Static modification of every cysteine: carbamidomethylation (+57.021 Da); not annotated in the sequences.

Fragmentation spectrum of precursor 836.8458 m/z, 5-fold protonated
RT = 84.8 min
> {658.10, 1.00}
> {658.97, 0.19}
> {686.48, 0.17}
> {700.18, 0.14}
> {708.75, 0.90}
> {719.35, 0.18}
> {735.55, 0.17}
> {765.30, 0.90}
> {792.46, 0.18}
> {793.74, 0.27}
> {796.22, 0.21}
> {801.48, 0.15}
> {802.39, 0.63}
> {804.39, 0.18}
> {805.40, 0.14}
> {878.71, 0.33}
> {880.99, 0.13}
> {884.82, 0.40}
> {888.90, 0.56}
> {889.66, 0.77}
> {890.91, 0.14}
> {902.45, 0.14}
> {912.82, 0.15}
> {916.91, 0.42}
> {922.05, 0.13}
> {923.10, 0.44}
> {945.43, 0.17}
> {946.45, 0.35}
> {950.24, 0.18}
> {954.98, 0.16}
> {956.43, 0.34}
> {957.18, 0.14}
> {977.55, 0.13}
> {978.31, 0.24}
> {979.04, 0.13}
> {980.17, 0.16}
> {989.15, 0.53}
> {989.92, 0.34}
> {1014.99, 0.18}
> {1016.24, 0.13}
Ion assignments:
ion	m/z
y12²⁺	658.10
b7	719.35
Matches:
* DMSRAASICQQAIDKGIKTKSLFTITPGSEQVRATLTR at M+1: high, 85%
* anything else: very low, 15%
Modifications: only the fixed ones
Elemental formula: C177H304N54O58S2
Theoretical neutral mass: 4178.1940 Da
Share of listed intensity explained: 10%
Bond coverage: 2 of 37
Source protein: Aconitate hydratase, mitochondrial (SPAC24C9.06c, O13966)
Location: 399-436
Precursor neutral mass: 4179.193 Da (M+1 peak)
Order not shown by the fragments: D1-S7, I8-T26, P27-R38

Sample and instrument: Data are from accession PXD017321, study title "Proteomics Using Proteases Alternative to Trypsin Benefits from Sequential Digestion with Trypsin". The sample comes from Schizosaccharomyces pombe OY26. Sample conditions: strain: oy26; material: whole cell lysate; extract: in-gel digest with AspN. Digestion protease: Asp-N. These are CID spectra acquired on LTQ Orbitrap Elite. Fragments were measured at unit resolution, so match them within 0.5 m/z.